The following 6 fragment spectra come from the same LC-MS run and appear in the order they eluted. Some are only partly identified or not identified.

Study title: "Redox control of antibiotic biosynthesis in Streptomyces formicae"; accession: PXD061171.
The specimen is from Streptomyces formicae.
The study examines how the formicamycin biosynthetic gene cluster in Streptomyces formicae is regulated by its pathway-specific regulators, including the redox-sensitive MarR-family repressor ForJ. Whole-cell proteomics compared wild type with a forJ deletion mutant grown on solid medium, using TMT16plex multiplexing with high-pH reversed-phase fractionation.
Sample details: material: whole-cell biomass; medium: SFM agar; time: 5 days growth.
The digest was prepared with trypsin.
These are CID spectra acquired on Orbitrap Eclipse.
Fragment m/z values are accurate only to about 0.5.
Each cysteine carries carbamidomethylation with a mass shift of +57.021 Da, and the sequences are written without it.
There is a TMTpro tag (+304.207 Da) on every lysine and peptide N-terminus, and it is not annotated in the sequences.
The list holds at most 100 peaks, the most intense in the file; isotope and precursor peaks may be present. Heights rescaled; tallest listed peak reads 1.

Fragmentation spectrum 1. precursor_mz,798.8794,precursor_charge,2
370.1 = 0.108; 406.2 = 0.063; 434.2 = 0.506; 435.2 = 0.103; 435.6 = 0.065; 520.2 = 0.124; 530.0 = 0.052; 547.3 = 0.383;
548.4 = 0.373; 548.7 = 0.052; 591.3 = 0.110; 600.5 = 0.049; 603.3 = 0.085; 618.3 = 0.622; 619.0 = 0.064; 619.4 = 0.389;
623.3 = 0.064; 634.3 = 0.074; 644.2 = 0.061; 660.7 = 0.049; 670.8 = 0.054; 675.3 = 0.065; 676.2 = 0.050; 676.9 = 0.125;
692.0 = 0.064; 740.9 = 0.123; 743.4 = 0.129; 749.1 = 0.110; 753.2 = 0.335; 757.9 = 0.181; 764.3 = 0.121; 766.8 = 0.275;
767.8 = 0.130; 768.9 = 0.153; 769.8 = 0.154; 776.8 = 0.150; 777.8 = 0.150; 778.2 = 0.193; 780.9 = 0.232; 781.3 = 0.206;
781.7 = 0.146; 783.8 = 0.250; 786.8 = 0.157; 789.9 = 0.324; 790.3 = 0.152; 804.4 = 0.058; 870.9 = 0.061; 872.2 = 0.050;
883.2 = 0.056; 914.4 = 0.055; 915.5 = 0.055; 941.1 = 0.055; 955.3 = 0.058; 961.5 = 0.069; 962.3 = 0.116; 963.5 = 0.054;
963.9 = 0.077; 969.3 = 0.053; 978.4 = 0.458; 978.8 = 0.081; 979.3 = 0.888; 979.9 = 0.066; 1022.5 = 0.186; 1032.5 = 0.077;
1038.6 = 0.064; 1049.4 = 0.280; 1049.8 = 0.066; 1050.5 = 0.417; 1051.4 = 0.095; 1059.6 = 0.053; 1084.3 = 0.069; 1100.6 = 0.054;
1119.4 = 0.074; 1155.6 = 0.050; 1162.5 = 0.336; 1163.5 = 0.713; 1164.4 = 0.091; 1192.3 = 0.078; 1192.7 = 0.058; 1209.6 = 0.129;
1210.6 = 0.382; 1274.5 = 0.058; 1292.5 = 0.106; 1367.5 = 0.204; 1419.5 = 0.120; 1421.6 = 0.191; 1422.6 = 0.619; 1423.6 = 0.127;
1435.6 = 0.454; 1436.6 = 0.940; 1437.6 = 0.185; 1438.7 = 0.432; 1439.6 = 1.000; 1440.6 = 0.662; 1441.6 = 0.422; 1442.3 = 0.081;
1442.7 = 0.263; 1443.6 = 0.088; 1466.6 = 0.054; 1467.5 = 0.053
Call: ELAPSCSCPDR with an M+1 precursor 0.99
Theoretical neutral mass: 1594.7404 Da | Share of listed intensity explained: 17% | Organism: Streptomyces formicae | Observed mass: 1595.744 Da (M+1 peak) | Residues whose order the peaks leave open: P4-C6, S7-C8, P9-D10
Annotation:
370.1	y3-NH3
406.2	a1
434.2	b1
435.2	b1 isotope
547.3	b2
618.3	b3
634.3	y5
978.4	y8
1049.4	y9
1162.5	y10
1209.6	b8
1421.6	b10

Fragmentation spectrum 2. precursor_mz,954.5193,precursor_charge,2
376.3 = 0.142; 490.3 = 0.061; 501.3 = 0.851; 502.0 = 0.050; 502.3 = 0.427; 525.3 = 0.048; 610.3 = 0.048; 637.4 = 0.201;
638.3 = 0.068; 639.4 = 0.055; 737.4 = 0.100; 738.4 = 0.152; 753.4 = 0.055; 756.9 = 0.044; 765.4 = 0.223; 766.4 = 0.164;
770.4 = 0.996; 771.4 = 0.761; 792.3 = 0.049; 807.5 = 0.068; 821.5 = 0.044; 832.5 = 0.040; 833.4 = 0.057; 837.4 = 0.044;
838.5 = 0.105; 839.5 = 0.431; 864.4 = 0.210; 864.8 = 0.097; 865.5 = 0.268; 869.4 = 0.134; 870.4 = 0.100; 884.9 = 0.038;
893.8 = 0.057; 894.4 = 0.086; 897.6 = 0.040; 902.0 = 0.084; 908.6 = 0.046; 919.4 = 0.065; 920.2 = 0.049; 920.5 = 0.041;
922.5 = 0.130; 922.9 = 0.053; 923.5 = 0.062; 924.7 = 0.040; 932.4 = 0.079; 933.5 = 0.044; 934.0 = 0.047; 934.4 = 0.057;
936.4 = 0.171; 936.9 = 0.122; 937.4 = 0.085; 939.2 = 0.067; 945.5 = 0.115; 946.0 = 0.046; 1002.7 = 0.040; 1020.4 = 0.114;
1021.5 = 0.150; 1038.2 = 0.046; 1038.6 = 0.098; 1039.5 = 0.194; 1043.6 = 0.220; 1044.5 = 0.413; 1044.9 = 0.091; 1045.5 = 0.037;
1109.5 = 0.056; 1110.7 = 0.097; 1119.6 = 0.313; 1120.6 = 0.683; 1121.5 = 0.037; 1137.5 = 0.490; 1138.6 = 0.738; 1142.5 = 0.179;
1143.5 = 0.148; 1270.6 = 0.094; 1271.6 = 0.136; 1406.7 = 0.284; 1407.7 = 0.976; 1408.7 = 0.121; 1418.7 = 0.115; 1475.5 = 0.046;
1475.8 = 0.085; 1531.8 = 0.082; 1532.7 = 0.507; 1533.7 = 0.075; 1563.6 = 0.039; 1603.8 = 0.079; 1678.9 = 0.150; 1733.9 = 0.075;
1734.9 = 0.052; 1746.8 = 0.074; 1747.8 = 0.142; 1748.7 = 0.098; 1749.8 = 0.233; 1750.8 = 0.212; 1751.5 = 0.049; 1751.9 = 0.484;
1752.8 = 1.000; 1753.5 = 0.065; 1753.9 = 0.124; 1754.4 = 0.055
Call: AGGFQVSSVPGDGVVAR with an M+1 precursor 0.75 or AGGFQ[Deamidated]VSSVPGDGVVAR 0.20
A deamidated peptide is hard to tell from a heavier isotope of the unmodified one.
Organism: Streptomyces formicae | Observed mass: 1907.024 Da (M+1 peak)
Annotation for the leading candidate:
376.3	b1
490.3	b3
501.3	y5
637.4	b4
638.3	b4 isotope
737.4	a5
753.4	y8-NH3
765.4	b5
770.4	y8
864.4	b6
869.4	y9
934.4	b7-NH3
1020.4	b8-H2O
1021.5	b8-NH3
1038.6	b8
1043.6	y11
1119.6	b9-H2O
1120.6	b9-NH3
1121.5	b9-NH3 isotope
1137.5	b9
1142.5	y12
1143.5	y12 isotope
1270.6	y13
1406.7	b12
1531.8	y16

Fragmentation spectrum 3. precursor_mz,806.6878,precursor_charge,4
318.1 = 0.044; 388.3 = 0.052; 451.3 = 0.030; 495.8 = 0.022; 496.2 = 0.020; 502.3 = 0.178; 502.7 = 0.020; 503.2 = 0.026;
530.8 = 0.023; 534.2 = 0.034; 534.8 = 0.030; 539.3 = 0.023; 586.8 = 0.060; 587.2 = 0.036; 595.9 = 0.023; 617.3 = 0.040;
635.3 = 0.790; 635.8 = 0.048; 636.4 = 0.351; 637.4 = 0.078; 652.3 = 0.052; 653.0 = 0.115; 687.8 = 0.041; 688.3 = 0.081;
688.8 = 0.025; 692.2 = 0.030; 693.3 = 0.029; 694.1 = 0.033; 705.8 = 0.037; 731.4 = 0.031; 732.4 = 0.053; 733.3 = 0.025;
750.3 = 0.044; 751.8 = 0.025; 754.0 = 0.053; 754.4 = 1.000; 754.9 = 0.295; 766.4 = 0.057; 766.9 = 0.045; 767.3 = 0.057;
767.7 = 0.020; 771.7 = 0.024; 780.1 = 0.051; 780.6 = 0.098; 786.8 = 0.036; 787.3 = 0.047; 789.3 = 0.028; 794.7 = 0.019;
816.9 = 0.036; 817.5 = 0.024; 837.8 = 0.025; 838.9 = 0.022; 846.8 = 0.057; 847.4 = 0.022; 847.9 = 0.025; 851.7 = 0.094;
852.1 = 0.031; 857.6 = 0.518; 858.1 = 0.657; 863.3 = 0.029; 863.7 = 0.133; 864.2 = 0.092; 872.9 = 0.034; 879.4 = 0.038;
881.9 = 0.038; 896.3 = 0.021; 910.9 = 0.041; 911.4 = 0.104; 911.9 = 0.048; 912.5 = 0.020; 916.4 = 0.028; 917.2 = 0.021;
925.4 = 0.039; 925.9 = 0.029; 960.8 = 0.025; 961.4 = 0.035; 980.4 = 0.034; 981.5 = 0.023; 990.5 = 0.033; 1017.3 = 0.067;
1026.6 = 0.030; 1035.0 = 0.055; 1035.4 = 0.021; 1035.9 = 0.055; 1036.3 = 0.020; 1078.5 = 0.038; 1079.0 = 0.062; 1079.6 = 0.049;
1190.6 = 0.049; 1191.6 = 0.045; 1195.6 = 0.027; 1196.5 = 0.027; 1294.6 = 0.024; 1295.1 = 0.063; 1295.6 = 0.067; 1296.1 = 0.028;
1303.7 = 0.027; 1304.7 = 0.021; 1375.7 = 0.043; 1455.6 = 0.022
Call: TGGDGIGGASILASETFDDSKPSK with an M+1 precursor 0.99
Theoretical neutral mass: 3221.7237 Da | Share of listed intensity explained: 27% | Organism: Streptomyces formicae | Observed mass: 3222.722 Da (M+1 peak) | Residues whose order the peaks leave open: T1-D4, I6-A9, S10-I11, S14-S23
Annotation:
451.3	y1
502.3	b3-H2O
635.3	y3 or b4
688.3	b13++
692.2	b5
857.6	y20-H2O+++
863.7	y20+++
911.4	b17-H2O++ or b17-NH3++
990.5	b9
1190.6	b11
1191.6	b11 isotope
1303.7	b12
1304.7	b12 isotope

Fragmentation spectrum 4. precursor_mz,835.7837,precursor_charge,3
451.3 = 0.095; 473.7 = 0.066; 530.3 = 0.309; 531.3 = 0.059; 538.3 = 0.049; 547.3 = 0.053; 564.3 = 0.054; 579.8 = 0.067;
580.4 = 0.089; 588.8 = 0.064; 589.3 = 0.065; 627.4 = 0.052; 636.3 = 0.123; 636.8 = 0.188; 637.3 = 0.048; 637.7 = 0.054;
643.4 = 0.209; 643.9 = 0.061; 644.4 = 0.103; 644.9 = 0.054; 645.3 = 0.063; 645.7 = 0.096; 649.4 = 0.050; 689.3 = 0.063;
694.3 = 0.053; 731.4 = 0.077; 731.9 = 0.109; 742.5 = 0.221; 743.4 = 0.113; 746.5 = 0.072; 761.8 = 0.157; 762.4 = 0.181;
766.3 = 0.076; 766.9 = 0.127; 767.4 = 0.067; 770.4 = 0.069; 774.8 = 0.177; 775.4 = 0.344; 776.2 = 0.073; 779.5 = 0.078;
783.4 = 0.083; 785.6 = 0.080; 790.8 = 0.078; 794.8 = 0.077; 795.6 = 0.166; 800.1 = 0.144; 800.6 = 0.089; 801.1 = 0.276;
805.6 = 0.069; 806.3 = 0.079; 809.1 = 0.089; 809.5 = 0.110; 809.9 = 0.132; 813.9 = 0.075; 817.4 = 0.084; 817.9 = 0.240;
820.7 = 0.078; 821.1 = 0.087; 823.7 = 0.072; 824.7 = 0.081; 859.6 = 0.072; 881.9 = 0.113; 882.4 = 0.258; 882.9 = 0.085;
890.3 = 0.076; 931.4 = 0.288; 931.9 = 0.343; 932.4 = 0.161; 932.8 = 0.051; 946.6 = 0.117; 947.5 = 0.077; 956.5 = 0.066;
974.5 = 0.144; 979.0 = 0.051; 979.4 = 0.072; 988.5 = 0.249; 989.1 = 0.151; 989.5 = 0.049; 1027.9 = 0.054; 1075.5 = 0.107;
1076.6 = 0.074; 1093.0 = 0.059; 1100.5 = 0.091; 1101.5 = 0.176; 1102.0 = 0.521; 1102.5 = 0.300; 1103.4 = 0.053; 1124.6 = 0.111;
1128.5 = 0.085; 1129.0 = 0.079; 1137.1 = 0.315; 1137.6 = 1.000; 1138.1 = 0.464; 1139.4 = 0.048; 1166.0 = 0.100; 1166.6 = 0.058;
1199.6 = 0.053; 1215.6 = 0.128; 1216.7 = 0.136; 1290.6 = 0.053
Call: TTGPWVETLDGSDVVINLAGR with an M+1 precursor 0.90
Theoretical neutral mass: 2503.3243 Da | Share of listed intensity explained: 33% | Organism: Streptomyces formicae | Observed mass: 2504.329 Da (M+1 peak) | Residues whose order the peaks leave open: T1-G3, P4-V6, T8-L9, G11-S12, D13-V14, N17-L18
Annotation:
530.3	y5
531.3	y5 isotope
564.3	b3
643.4	y6
742.5	y7
743.4	y7 isotope
774.8	b12++
882.4	b14++
931.9	b15++
946.6	b6
947.5	b6 isotope
956.5	y9
988.5	b16++
1075.5	b7
1076.6	b7 isotope
1100.5	y11
1102.0	b18++
1137.6	b19++
1166.0	b20++
1215.6	y12

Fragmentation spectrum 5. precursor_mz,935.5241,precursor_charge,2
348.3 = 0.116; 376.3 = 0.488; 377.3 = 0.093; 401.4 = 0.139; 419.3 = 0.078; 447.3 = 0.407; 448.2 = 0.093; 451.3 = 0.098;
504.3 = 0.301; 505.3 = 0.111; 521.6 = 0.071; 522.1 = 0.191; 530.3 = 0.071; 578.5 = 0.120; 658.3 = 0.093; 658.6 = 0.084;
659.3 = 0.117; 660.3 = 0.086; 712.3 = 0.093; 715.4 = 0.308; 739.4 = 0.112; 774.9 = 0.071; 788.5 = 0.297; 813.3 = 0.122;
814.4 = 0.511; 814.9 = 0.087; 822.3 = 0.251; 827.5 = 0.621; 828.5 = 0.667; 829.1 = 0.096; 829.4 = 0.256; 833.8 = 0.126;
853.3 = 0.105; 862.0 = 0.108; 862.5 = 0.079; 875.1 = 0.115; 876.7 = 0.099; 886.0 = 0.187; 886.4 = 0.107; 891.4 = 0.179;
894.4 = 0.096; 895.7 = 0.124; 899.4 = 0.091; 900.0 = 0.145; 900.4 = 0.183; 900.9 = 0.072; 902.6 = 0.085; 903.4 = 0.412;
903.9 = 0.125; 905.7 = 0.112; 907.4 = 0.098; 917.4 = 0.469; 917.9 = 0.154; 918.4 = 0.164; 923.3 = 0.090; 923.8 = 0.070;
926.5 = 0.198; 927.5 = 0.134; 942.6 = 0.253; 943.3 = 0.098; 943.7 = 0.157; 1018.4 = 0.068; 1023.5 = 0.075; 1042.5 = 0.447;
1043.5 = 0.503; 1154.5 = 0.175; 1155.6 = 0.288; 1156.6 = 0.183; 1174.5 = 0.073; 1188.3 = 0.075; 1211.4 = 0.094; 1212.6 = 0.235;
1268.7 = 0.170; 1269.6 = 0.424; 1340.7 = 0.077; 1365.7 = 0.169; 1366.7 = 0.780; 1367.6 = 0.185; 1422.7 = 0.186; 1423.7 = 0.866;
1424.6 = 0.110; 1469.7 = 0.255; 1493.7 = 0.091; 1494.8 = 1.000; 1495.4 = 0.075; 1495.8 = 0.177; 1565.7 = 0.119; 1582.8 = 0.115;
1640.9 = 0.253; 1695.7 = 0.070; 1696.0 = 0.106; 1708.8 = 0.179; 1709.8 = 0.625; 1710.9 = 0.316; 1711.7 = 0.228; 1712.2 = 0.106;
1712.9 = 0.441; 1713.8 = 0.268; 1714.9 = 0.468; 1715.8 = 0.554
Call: AAGPGGPDDLLAELLR with an M+1 precursor 0.99
Theoretical neutral mass: 1868.0328 Da | Share of listed intensity explained: 23% | Organism: Streptomyces formicae | Observed mass: 1869.034 Da (M+1 peak) | Residues whose order the peaks leave open: P4-G5, P7-D8, L11-A12, L14-R16
Annotation:
348.3	a1
376.3	b1
377.3	b1 isotope
401.4	y3
419.3	a2
447.3	b2
448.2	b2 isotope
504.3	b3
505.3	b3 isotope
530.3	y4
658.3	b5
715.4	b6
827.5	y7
942.6	y8
1042.5	b9
1154.5	y10
1155.6	b10
1156.6	b10 isotope
1268.7	y12 or b11
1365.7	y13
1422.7	y14
1493.7	y15

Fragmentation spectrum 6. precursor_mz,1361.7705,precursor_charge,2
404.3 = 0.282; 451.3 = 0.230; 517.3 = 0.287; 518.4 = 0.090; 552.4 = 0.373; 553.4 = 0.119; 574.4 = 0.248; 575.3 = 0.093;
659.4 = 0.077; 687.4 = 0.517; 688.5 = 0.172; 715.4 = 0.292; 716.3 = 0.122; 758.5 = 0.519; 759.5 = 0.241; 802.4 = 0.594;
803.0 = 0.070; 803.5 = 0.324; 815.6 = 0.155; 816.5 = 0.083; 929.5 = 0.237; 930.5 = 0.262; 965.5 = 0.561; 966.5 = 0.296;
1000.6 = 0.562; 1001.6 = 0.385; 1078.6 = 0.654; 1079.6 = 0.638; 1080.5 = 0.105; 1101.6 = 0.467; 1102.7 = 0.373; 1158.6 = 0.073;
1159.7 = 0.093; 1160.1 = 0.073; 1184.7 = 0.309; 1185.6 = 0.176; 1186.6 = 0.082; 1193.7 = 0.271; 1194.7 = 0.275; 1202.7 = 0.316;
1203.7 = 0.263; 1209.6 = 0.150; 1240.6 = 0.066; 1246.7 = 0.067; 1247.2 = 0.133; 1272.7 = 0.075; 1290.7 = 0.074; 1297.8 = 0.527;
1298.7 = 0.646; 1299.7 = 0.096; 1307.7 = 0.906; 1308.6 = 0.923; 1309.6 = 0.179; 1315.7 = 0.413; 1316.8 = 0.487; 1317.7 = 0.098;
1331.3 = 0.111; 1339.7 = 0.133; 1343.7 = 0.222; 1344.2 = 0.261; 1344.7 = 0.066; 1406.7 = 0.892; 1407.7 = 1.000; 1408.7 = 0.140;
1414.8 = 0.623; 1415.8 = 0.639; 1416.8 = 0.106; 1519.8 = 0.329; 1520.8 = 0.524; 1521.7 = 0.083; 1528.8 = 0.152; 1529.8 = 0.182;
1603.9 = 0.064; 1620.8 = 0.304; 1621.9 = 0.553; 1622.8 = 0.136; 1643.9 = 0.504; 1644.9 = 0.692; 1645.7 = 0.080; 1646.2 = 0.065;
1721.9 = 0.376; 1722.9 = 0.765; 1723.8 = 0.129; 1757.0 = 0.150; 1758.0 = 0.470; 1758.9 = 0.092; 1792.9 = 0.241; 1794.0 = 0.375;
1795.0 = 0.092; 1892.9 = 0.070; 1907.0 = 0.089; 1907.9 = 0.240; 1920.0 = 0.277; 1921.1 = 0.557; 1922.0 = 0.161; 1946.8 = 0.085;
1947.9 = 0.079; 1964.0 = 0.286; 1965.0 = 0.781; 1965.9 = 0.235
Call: VIGLAGNATTIVNDLYSYTK with an M+1 precursor 0.99
Theoretical neutral mass: 2720.5246 Da | Share of listed intensity explained: 60% | Organism: Streptomyces formicae | Observed mass: 2721.526 Da (M+1 peak) | Residues whose order the peaks leave open: none
Annotation:
404.3	b1
451.3	y1
517.3	b2
518.4	b2 isotope
552.4	y2
553.4	y2 isotope
574.4	b3
575.3	b3 isotope
659.4	a4
687.4	b4
688.5	b4 isotope
715.4	y3
716.3	y3 isotope
758.5	b5
759.5	b5 isotope
802.4	y4
815.6	b6
816.5	b6 isotope
929.5	b7
965.5	y5
966.5	y5 isotope
1000.6	b8
1001.6	b8 isotope
1078.6	y6
1101.6	b9
1102.7	b9 isotope
1159.7	y19++
1184.7	b10-H2O
1193.7	y7
1202.7	b10
1203.7	b10 isotope
1290.7	y8-NH3
1297.8	b11-H2O
1298.7	b11-NH3
1299.7	b11-NH3 isotope
1307.7	y8
1308.6	y8 isotope
1315.7	b11
1406.7	y9
1414.8	b12
1415.8	b12 isotope
1519.8	y10
1528.8	b13
1603.9	y11-NH3
1620.8	y11
1643.9	b14
1721.9	y12
1757.0	b15
1792.9	y13
1907.0	y14
1920.0	b16
1964.0	y15